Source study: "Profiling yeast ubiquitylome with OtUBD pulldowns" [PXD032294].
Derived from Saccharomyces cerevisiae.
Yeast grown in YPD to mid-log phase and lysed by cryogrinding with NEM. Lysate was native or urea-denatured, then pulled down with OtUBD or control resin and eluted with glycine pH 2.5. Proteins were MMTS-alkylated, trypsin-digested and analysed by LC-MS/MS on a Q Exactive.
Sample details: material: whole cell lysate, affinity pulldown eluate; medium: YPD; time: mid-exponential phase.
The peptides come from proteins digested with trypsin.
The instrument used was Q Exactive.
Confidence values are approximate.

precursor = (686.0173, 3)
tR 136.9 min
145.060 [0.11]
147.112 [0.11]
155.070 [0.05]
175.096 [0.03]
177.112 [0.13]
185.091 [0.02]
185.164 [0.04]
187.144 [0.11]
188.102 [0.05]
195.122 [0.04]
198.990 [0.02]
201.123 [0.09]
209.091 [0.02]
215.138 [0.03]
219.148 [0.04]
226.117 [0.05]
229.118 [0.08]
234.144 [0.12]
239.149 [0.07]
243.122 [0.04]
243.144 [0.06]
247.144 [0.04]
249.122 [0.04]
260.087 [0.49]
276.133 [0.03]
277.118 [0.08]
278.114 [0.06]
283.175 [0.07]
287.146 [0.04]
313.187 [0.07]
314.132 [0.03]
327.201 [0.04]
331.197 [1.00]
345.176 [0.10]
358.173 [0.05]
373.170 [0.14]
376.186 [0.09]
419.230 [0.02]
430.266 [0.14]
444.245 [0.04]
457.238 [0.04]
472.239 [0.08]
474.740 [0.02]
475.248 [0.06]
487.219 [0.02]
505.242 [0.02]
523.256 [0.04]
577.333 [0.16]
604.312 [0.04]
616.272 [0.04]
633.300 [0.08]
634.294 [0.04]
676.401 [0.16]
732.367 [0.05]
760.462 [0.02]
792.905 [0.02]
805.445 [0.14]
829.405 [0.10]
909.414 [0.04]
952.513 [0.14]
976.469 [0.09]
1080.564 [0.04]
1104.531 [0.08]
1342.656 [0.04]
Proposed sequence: SGDLVNKDFQFEVFVPSK [0.99]
Calculated mass: 2055.0313 Da
Error: -0.6 ppm
Cleavages seen: 15 of 17
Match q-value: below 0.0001
Source protein: Arrestin-related trafficking adapter 6 (ALY1, P36117)
Location: 449-466
Precursor neutral mass: 2055.030 Da
Order not shown by the fragments: S1-G2, N6-K7
Peak labels:
y1: 147.112
y2: 234.144
y3: 331.197
y4: 430.266
y5: 577.333
y6: 676.401
y7: 805.445
y8: 952.513
y9: 1080.564
y11: 1342.656
y13^2: 792.905
b2: 145.060
b3: 260.087
b4: 373.170
b5: 472.239
b8: 829.405
b9: 976.469
b10: 1104.531
y3-H2O: 313.187
a4: 345.176
a5: 444.245
internal PS: 185.091
internal DL-CO: 201.123
internal VF-CO: 219.148
internal DL: 229.118
internal NK: 243.144
internal VF: 247.144
internal FE-CO: 249.122
internal FQ: 276.133
internal FE: 277.118
internal LVN: 327.201
internal NKD: 358.173
internal FEV: 376.186
internal VNKD: 457.238
internal NKDF: 505.242
internal FEVF: 523.256